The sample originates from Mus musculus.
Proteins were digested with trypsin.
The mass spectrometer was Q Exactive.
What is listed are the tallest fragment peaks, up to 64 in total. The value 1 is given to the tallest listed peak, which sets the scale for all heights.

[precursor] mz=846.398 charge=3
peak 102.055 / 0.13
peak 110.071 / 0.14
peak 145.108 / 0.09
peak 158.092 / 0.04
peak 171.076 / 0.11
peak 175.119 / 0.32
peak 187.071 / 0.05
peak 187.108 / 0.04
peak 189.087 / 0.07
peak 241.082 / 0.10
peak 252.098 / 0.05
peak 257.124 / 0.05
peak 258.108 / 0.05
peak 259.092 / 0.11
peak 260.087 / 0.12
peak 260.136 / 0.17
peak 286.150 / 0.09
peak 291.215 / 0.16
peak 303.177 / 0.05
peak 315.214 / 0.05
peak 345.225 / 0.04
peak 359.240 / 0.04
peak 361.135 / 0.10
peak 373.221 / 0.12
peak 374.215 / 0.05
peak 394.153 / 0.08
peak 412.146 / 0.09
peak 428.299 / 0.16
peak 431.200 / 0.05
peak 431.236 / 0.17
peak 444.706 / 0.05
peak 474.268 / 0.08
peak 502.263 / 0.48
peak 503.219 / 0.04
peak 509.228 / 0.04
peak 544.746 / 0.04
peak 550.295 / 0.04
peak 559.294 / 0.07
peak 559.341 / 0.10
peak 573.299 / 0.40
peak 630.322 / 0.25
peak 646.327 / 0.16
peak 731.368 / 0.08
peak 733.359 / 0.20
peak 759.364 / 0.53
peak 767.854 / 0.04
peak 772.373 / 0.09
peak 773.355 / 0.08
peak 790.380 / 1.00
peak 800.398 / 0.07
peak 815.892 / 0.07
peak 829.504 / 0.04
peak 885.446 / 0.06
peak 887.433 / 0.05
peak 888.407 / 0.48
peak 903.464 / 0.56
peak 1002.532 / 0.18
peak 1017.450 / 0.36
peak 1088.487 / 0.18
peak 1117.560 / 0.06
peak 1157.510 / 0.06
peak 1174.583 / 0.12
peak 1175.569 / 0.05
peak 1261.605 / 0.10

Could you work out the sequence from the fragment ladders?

The 3+ precursor ion, m/z 846.398, has neutral mass 2536.172 Da.

y ladder, starting at 19.018 for water plus a proton, read from the C-terminus:
y1 175.119: +156.101 = R
y2 303.177: +128.058 = Q
y3 374.215: +71.038 = A
y4 431.236: +57.021 = G
y5 559.294: +128.058 = Q
y6 646.327: +87.033 = S
y7 733.359: +87.032 = S
y8 790.380: +57.021 = G
y9 903.464: +113.084 = L/I
y10 1002.532: +99.068 = V
y11 1117.560: +115.028 = D
y12 1174.583: +57.023 = G
y13 1261.605: +87.022 = S
MH+ minus the last y ion: 1275.57 = residues left unassigned

The b series is read from the N-terminus and starts from a proton (1.007):
b1 260.136: +259.129 = D with the terminal +144.10
b2 373.221: +113.085 = L/I
b3 502.263: +129.042 = E
b4 573.299: +71.036 = A
b5 630.322: +57.023 = G
b6 759.364: +129.042 = E
b7 888.407: +129.043 = E
b8 1017.450: +129.043 = E
b9 1088.487: +71.037 = A

Given the precursor mass, the b ion at 1088.487 and the y ion at 1261.605 break bonds that are 188.09 apart: a gap, perhaps S + T

Together the steps give (+144.10)-DLEAGEEEA{188.09}SGDVLGSSQGAQR, with each open stretch written as its mass. Leu and Ile weigh the same, so both are written L.

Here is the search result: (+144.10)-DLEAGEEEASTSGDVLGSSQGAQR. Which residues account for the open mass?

The gap of 188.09 is ST, calculated 188.080.
The peptide's calculated mass is 2536.165 Da.

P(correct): 0.99
Labelled peaks: 102.06 E immonium | 145.11 tag ion | 158.09 y1-NH3 | 171.08 internal-ST-H2O | 175.12 y1 | 187.07 internal-GE | 189.09 internal-ST | 241.08 internal-EE-H2O | 257.12 internal-QGA | 258.11 internal-EAG | 259.09 internal-EE | 260.09 internal-SGD | 260.14 b1 | 286.15 y2-NH3 | 303.18 y2 | 345.23 a2 | 361.14 internal-TSGD | 373.22 b2 | 374.22 y3 | 431.24 y4 | 474.27 a3 | 502.26 b3 | 559.29 y5 | 573.30 b4 | 630.32 b5 | 646.33 y6 | 731.37 a6 | 733.36 y7 | 759.36 b6 | 772.37 y8-H2O | 773.36 y8-NH3 | 790.38 y8 | 885.45 y9-H2O | 888.41 b7 | 903.46 y9 | 1002.53 y10 | 1017.45 b8 | 1088.49 b9 | 1117.56 y11 | 1157.51 b10-H2O | 1174.58 y12 | 1261.61 y13